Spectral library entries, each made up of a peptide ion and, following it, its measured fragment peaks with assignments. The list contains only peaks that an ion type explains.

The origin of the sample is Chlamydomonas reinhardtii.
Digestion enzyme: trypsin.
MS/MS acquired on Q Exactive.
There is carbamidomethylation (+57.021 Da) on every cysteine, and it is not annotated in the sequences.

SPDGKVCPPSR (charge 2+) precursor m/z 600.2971
300.125 1 (b3); 456.260 4 (y4); 467.231 1 (b5-H2O); 485.234 1 (b5)
584.304 3 (b6); 616.288 3 (y5); 715.355 6 (y6); 744.327 3 (b7)
900.479 2 (y8); 1015.505 4 (y9); 1112.557 4 (y10); 1199.586 100 (parent)
Confidence: 99%

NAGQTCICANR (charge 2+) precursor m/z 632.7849
371.170 12 (b4); 472.213 32 (b5); 503.196 13 (y4-NH3); 503.224 17 (internal QTCI)
520.229 64 (y4); 540.239 13 (y9²⁺); 623.773 61 (parent-H2O²⁺); 624.257 12 (parent-NH3²⁺)
717.330 14 (a7); 745.332 24 (b7); 793.352 32 (y6); 894.390 100 (y7)
976.391 10 (b9); 1022.450 18 (y8); 1062.441 34 (y9-NH3); 1079.471 40 (y9)
Confidence: 99%